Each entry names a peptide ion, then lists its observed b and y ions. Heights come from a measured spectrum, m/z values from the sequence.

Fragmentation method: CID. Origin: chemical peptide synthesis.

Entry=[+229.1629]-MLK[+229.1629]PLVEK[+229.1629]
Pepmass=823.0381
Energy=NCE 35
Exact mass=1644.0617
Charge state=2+
mass/charge  INTENSITY  Ion
359.239  811  y4++
361.211  1351  b1+
376.276  3784  y1+
464.806  162  b4++
474.295  1351  b2+
505.318  2000  y2+
521.348  378  b5++
570.883  1514  b6++
586.394  1243  y6++
604.387  2217  y3+
635.404  811  b7++
642.936  3242  y7++
717.471  1567  y4+
814.524  10000  y5+
831.553  5405  b3+
928.605  811  b4+
1041.689  1514  b5+
1140.758  2000  b6+
1171.781  1838  y6+
1269.801  2703  b7+
1284.865  1621  y7+

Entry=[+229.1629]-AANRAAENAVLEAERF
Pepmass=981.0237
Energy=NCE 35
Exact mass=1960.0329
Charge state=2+
mass/charge  INTENSITY  Ion
301.207  300  b1+
322.187  1000  y2+
372.244  400  b2+
451.230  200  y3+
486.287  600  b3+
514.278  500  b8++
522.267  2600  y4+
549.796  800  b9++
589.296  100  y10++
599.331  1801  b10++
624.815  500  y11++
642.388  900  b4+
651.310  300  y5+
655.873  1600  b11++
713.426  500  b5+
720.394  2900  b12++
738.384  300  y13++
755.912  2200  b13++
764.394  700  y6+
784.463  600  b6+
795.405  500  y14++
820.434  2200  b14++
830.924  1200  y15++
863.462  500  y7+
898.484  10000  b15++
913.505  3701  b7+
934.499  1000  y8+
1027.548  700  b8+
1048.542  3701  y9+
1098.585  900  b9+
1177.585  400  y10+
1197.654  1200  b10+
1248.622  600  y11+
1310.738  2000  b11+
1319.659  2400  y12+
1439.780  4199  b12+
1510.818  600  b13+
1639.860  1700  b14+

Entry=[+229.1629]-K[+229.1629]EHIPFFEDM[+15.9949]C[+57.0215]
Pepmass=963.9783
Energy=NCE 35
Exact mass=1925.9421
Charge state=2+
mass/charge  INTENSITY  Ion
326.084  200  y2+
441.111  200  y3+
532.337  100  b5++
570.153  100  y4+
587.428  900  b1+
605.871  600  b6++
606.247  400  y9++
670.768  100  y10++
679.405  800  b7++
716.471  1400  b2+
717.222  1100  y5+
743.927  1500  b8++
801.440  10000  b9++
853.530  7002  b3+
864.290  300  y6+
874.958  1600  b10++
966.614  4500  b4+
1063.666  100  b5+
1074.427  600  y8+
1210.735  700  b6+
1211.486  700  y9+
1340.529  100  y10+
1357.803  300  b7+
1486.846  200  b8+
1601.873  300  b9+

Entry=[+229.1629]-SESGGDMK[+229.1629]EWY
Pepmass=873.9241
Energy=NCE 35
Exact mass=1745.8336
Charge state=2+
mass/charge  INTENSITY  Ion
317.202  600  b1+
446.245  1801  b2+
533.277  600  b3+
579.279  100  y7++
590.298  600  b4+
607.789  400  y8++
625.826  3000  b8++
647.320  500  b5+
651.305  100  y9++
690.347  9399  b9++
715.827  100  y10++
762.347  10000  b6+
783.387  7100  b10++
854.461  800  y4+
893.387  600  b7+
985.501  7998  y5+
1100.528  400  y6+
1157.550  500  y7+
1214.571  1200  y8+
1250.645  200  b8+
1301.603  2000  y9+
1379.688  200  b9+
1430.646  600  y10+

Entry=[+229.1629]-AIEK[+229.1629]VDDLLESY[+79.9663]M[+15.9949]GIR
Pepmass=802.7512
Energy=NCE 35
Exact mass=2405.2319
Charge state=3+
mass/charge  INTENSITY  Ion
288.203  200  y2+
301.207  600  b1+
345.224  300  y3+
411.664  100  y6++
414.291  600  b2+
450.800  500  b4++
476.186  100  y7++
492.260  300  y4+
500.334  800  b5++
532.728  200  y8++
543.334  1600  b3+
557.847  4800  b6++
589.270  500  y9++
615.361  10000  b7++
646.783  1000  y10++
671.903  1899  b8++
704.297  300  y11++
728.445  3601  b9++
735.290  300  y5+
753.831  2700  y12++
792.966  3601  b10++
822.322  1000  y6+
836.482  600  b11++
900.592  600  b4+
951.364  400  y7+
957.997  1000  b12++
996.981  200  y14++
999.660  500  b5+
1031.515  3000  b13++
1053.523  700  y15++
1060.025  300  b14++
1064.448  500  y8+
1114.687  800  b6+
1116.567  2100  b15++
1177.532  2200  y9+
1229.714  1200  b7+
1292.559  1400  y10+
1407.586  100  y11+

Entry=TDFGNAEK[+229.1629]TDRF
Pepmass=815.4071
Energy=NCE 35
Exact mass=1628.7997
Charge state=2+
mass/charge  INTENSITY  Ion
322.187  700  y2+
538.262  100  y4+
548.303  100  y7++
597.304  100  b9++
633.836  1100  y9++
707.370  10000  y10++
732.868  400  b11++
764.883  100  y11++
895.520  200  y5+
1092.552  500  b8+
1308.627  900  b10+

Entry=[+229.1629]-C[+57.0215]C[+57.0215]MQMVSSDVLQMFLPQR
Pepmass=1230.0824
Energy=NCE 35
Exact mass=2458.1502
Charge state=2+
mass/charge  INTENSITY  Ion
390.201  814  b1+
400.230  2094  y3+
513.314  1163  y4+
550.232  1628  b2+
660.383  2094  y5+
667.350  233  y11++
681.272  1511  b3+
710.866  349  y12++
760.401  116  y13++
791.423  2908  y6+
809.331  6514  b4+
825.921  349  y14++
889.950  349  y15++
919.482  2325  y7+
940.371  7324  b5+
955.470  930  y16++
1032.566  2908  y8+
1035.486  465  y17++
1039.439  7324  b6+
1126.471  2559  b7+
1131.634  10000  y9+
1213.504  2209  b8+
1246.661  1163  y10+
1328.531  6860  b9+
1333.693  2325  y11+
1420.725  8604  y12+
1427.599  2209  b10+
1519.794  3489  y13+
1540.683  1976  b11+
1650.834  2325  y14+
1668.742  1279  b12+
1778.893  814  y15+
1799.782  1047  b13+
1909.933  698  y16+
1946.850  930  b14+

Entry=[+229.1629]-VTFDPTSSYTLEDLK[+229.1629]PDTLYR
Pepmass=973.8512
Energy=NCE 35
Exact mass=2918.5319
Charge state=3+
mass/charge  INTENSITY  Ion
329.239  400  b1+
430.286  400  b2+
552.314  3301  y4+
561.329  200  y7++
577.355  400  b3+
617.871  2900  y8++
667.341  200  y5+
675.385  800  y9++
692.382  6201  b4+
739.906  200  y10++
764.394  2400  y6+
796.448  200  y11++
846.972  300  y12++
890.482  300  b6+
928.504  300  y13++
1015.536  200  y15++
1064.546  600  b8+
1066.060  300  y16++
1078.580  2800  b15++
1114.586  10000  y17++
1121.652  700  y7+
1127.106  100  b16++
1172.099  600  y18++
1184.620  4299  b17++
1227.609  100  b9+
1234.736  700  y8+
1235.144  400  b18++
1245.634  200  y19++
1291.686  400  b19++
1296.158  1500  y20++
1328.657  100  b10+
1349.763  300  y9+
1373.217  800  b20++
1441.741  100  b11+
1478.805  300  y10+
1570.784  200  b12+
1591.889  100  y11+
1685.811  1200  b13+
1692.937  200  y12+
1798.895  200  b14+

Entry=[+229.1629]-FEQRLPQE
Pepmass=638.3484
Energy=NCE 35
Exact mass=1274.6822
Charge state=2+
mass/charge  INTENSITY  Ion
276.119  385  y2+
373.172  4358  y3+
377.239  2307  b1+
385.711  128  y6++
395.724  7178  b4++
450.233  1282  y7++
452.266  2435  b5++
486.256  1794  y4+
500.793  1410  b6++
506.281  9360  b2+
564.822  10000  b7++
634.340  256  b3+
642.357  256  y5+
770.416  7563  y6+
790.441  2051  b4+
899.458  3076  y7+
903.525  2051  b5+

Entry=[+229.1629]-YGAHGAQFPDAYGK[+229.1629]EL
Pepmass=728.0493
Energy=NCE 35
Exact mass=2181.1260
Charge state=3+
mass/charge  INTENSITY  Ion
329.679  1200  b4++
358.190  2400  b5++
393.234  2000  b1+
419.747  200  y5++
450.255  400  b2+
457.738  8301  b7++
521.292  1500  b3+
531.272  10000  b8++
561.306  4199  y8++
579.798  400  b9++
618.402  700  y3+
634.840  2300  y9++
637.312  2800  b10++
658.351  2300  b4+
672.830  4199  b11++
675.424  4399  y4+
698.869  300  y10++
715.372  300  b5+
754.362  1700  b12++
762.898  200  y12++
782.873  700  b13++
786.410  1500  b6+
831.428  200  y13++
838.487  2900  y5+
909.524  2400  y6+
914.468  1801  b7+
1024.551  1000  y7+
1026.023  400  b15++
1061.537  3000  b8+
1121.604  9302  y8+
1268.672  1100  y9+
1396.731  100  y10+

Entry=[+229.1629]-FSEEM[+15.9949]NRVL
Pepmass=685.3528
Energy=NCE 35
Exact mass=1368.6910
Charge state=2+
mass/charge  INTENSITY  Ion
377.239  3333  b1+
464.271  2222  b2+
497.237  4443  y8++
570.271  4443  b7++
593.313  7778  b3+
619.805  3333  b8++
648.350  2222  y5+
722.356  10000  b4+
777.392  4443  y6+
869.391  2222  b5+
993.467  3333  y8+

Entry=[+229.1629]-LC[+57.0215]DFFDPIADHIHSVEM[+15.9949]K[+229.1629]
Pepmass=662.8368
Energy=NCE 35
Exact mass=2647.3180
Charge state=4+
mass/charge  INTENSITY  Ion
326.681  300  y3++
343.254  200  b1+
376.276  600  y1+
409.224  100  y8+++
419.731  100  y5++
471.245  300  y10+++
488.260  200  y6++
503.285  300  b2+
508.940  300  y11+++
523.311  400  y2+
541.291  10000  y12+++
544.802  300  y7++
579.633  1899  y13+++
604.298  500  b13+++
613.332  900  y8++
618.312  1801  b3+
628.656  500  y14+++
633.308  500  b14+++
652.354  800  y3+
670.845  300  y9++
677.678  200  y15+++
706.364  3301  y10++
709.345  700  b16+++
751.422  200  y4+
758.357  400  b17+++
762.906  1200  y11++
765.380  3501  b4+
780.871  400  b11++
811.432  6499  y12++
837.413  500  b12++
838.454  400  y5+
868.946  2100  y13++
905.943  600  b13++
912.449  1100  b5+
942.480  500  y14++
949.459  200  b14++
975.513  300  y6+
998.993  200  b15++
1027.476  3401  b6+

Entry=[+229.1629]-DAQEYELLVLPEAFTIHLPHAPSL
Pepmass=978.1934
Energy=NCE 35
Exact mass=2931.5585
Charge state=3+
mass/charge  INTENSITY  Ion
316.187  900  y3+
345.197  400  b1+
387.224  500  y4+
416.234  300  b2+
436.243  100  y8++
524.283  500  y5+
543.309  200  y10++
544.293  1100  b3+
621.336  2500  y6+
652.362  300  y12++
673.335  4299  b4+
716.883  200  y13++
734.420  1801  y7+
765.409  5200  y14++
821.951  2500  y15++
836.399  1500  b5+
871.478  3101  y8+
928.027  500  y17++
965.441  5400  b6+
984.562  300  y9+
1078.525  6299  b7+
1085.610  1500  y10+
1100.080  4399  b17++
1130.622  200  y20++
1156.622  5698  b18++
1191.609  3301  b8+
1205.149  300  b19++
1232.679  2000  y11+
1273.678  2000  b20++
1290.678  5298  b9+
1303.716  600  y12+
1309.197  4900  b21++
1403.762  5400  b10+
1432.758  400  y13+
1529.811  10000  y14+
1642.895  1400  y15+
1741.964  500  y16+